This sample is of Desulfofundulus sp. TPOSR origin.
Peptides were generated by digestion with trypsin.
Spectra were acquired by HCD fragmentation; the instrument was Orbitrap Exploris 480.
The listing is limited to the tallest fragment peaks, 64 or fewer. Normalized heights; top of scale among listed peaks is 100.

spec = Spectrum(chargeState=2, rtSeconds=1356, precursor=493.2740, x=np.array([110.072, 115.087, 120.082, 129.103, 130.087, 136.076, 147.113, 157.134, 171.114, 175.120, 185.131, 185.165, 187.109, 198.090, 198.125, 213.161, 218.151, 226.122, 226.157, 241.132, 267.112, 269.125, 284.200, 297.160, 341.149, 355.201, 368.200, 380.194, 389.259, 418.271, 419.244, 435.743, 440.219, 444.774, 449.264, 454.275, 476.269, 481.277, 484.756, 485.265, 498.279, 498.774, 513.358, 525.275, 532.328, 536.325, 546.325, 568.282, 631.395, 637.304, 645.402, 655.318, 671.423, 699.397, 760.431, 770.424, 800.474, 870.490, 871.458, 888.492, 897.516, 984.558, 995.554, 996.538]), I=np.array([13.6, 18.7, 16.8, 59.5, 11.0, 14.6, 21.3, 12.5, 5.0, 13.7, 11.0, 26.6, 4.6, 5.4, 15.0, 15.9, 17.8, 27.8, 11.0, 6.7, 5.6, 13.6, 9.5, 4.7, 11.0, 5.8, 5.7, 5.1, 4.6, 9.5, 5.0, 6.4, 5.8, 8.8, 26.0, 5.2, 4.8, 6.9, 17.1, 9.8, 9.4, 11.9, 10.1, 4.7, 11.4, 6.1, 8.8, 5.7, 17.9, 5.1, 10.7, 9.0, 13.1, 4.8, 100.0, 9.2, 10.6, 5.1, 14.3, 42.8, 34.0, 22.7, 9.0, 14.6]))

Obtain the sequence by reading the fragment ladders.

With a charge of 2+, the precursor at m/z 493.2740 amounts to 984.533 Da as a neutral molecule.

y-ion ladder, read starting at the C-terminus, from H2O plus a proton (19.018):
y1 147.113: +128.095 = K
y2 218.151: +71.038 = A
y4 418.271: +200.120 = a gap that fits L/I + S, or T + V (order open)
y5 546.325: +128.054 = Q
y6 645.402: +99.077 = V
y7 760.431: +115.029 = D
y8 888.492: +128.061 = Q
Mass difference, last y ion to MH+: 97.05 = P

Starting from a proton (1.007), the b series reads from the N-terminus:
b2 226.122: +225.115 = a gap that fits P + Q (order open)
b3 341.149: +115.027 = D
b4 440.219: +99.070 = V
b5 568.282: +128.063 = Q
b6 655.318: +87.036 = S
The gap from the last b ion to the whole peptide (MH+, less water) is 312.21, which corresponds to tentatively R + R

b 655.318 plus y 218.151 differs from the neutral mass plus two protons by 113.08 = L/I

PQDVQSIAK is the matched peptide, and its calculated mass is 984.524 Da. The masses do not tell L from I, so that choice is not read from the ladders.

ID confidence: 99%
Interpreted peaks: 129.103 [y1-H2O], 130.087 [y1-NH3], 147.113 [y1], 198.125 [a2], 218.151 [y2], 226.122 [b2], 341.149 [b3], 418.271 [y4], 435.743 [y8-H2O^2], 440.219 [b4], 484.756 [precursor-NH3^2], 546.325 [y5], 568.282 [b5], 637.304 [b6-H2O], 645.402 [y6], 655.318 [b6], 760.431 [y7], 870.490 [y8-H2O], 871.458 [y8-NH3], 888.492 [y8]